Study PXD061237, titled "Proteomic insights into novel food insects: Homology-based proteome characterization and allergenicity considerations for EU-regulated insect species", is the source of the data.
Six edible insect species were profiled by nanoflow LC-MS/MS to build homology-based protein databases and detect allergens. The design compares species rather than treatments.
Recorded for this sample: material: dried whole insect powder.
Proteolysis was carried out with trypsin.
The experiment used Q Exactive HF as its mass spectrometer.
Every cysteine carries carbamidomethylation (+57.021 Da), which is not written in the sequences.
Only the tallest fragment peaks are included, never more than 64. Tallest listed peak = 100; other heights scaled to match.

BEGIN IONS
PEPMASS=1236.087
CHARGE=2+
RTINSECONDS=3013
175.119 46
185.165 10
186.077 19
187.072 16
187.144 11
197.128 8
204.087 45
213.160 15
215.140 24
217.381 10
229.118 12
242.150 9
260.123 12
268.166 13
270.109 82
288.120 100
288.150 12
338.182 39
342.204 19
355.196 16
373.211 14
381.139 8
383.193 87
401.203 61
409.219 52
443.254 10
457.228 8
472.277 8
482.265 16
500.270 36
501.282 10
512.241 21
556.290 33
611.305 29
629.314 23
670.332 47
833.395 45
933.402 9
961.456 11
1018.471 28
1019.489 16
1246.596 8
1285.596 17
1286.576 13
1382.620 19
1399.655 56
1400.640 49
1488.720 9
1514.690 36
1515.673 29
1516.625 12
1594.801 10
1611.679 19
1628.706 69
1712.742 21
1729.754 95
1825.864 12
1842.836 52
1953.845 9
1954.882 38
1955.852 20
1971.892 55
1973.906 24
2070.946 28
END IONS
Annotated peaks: y1 (175.119), y2 (338.182), y3 (409.219), y4 (556.290), y5 (670.332), y6 (833.395), y7 (961.456), y8 (1018.471), y11 (1285.596), y12 (1399.655), y14 (1628.706), y15 (1729.754), y16 (1842.836), y17 (1971.892), y18 (2070.946), b2 (187.072), b3 (288.120), b4 (401.203), b5 (500.270), b6 (629.314), y12-NH3 (1382.620), y14-NH3 (1611.679), y15-NH3 (1712.742), y17-NH3 (1954.882), b3-H2O (270.109), b4-H2O (383.193), b5-H2O (482.265), b6-H2O (611.305), a3 (260.123), a4 (373.211), a5 (472.277), int(IV-CO) (185.165), int(TI-CO) (187.144), int(TI-H2O) (197.128), int(IV) (213.160), int(TI) (215.140), int(VE) (229.118), int(IVE) (342.204), int(TIVE) (443.254)
Proposed peptide: DATIVELTNDND[-18.0106]GLGQYNFAYR - probable, 85%
Chemical formula: C108H159N29O38; Intensity explained: 76%; Neutral mass: 2470.159 Da; Residues the ladder does not order: D1-A2, N9-D10, D12-L14